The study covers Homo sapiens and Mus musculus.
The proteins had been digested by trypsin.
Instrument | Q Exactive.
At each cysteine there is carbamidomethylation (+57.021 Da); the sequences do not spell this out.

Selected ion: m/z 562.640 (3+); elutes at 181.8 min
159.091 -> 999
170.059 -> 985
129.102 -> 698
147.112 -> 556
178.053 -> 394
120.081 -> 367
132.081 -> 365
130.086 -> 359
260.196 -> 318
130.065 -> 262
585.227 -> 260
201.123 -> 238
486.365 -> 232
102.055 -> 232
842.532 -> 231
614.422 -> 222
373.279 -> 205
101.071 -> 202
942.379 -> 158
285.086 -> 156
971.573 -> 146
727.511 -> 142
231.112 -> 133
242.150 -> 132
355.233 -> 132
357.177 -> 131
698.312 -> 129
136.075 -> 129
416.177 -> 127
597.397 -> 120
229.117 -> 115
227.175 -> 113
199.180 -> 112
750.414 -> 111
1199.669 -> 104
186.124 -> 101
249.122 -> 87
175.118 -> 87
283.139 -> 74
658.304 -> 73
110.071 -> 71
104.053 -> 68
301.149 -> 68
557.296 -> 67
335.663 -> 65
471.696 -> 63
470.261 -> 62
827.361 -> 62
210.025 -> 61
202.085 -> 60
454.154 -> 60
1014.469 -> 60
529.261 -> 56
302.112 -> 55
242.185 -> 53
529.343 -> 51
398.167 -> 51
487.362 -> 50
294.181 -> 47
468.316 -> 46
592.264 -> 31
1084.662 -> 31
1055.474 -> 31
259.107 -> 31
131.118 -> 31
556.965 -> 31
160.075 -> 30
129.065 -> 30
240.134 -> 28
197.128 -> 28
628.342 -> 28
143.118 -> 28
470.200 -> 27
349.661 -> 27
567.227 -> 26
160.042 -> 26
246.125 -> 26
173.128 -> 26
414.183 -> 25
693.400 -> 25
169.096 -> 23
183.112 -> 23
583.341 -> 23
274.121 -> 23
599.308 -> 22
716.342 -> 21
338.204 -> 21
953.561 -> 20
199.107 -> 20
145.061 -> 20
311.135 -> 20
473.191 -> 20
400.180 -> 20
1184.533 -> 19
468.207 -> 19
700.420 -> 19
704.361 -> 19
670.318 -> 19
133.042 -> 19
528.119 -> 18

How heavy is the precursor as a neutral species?
From (m/z − 1.00728) × 3 we get 1684.898 Da.

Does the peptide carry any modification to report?
Modifications to report: none.

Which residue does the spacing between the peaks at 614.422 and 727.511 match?
Difference 113.089, in line with leucine or isoleucine (L/I) (residue mass 113.084).

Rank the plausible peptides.
WDGKDLEDLQILIK (confidence 0.99)

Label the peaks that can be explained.
101.071 imm(Q); 102.055 imm(E); 129.102 y1-H2O; 130.086 y1-NH3; 147.112 y1; 159.091 imm(W); 242.185 y2-H2O; 260.196 y2; 274.121 a2; 301.149 int. DGK; 302.112 b2; 349.661 b6-NH3^2; 355.233 int. LQI; 357.177 int. DLQ; 373.279 y3; 414.183 b7-NH3^2; 416.177 int. DGKD; 468.316 int. LQIL; 470.200 b4-NH3; 470.261 int. DLQI; 471.696 b8-NH3^2; 486.365 y4; 556.965 precursor-NH3^3; 585.227 b5-NH3; 592.264 b10-NH3^2; 597.397 y5-NH3; 614.422 y5; 698.312 b6-NH3; 727.511 y6; 750.414 y13^2; 827.361 b7-NH3; 842.532 y7; 942.379 b8-NH3; 953.561 y8-H2O; 971.573 y8; 1055.474 b9-NH3; 1084.662 y9

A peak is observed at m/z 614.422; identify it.
The ion observed at m/z 614.422 is y5. It represents the last 5 residues (QILIK), charge 1+.